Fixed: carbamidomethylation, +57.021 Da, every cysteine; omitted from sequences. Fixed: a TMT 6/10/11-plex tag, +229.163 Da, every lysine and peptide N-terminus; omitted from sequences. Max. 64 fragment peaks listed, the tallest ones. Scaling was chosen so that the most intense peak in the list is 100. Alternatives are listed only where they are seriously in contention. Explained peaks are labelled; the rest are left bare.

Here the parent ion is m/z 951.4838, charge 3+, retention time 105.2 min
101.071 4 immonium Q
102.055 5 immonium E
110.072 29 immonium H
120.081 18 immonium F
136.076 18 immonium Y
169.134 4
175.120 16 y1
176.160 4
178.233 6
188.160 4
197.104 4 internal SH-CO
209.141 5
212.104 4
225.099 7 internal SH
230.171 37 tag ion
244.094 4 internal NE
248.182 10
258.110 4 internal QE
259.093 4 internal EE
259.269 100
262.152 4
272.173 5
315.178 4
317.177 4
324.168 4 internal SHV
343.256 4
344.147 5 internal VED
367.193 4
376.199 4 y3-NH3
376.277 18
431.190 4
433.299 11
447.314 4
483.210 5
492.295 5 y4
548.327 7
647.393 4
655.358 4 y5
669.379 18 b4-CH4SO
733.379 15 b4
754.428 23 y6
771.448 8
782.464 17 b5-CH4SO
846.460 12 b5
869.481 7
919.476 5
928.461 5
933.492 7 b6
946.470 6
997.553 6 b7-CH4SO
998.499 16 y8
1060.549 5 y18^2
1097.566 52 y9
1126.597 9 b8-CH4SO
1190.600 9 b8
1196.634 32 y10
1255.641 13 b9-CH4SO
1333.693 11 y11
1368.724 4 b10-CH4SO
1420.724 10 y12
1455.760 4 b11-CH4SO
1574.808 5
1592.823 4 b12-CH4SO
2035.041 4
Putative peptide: M(ox)LNELSQEELSHVVEDVYVFAR, secure, 98%
Molecular formula: C123[13C]4H199N30[15N]O41S; Calculated monoisotopic mass: 2851.4265 Da; Bonds covered: 13 of 21; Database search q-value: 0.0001; Source protein: Calcium-transporting ATPase (yloB, O34431); Taxon: Bacillus subtilis

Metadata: This one is from Bacillus subtilis PY79. Sample conditions: strain: PY79; material: mature spores; extract: high pH reversed-phase peptide fraction; fraction: 4. Digestion protease: trypsin. Source instrument: Orbitrap Fusion.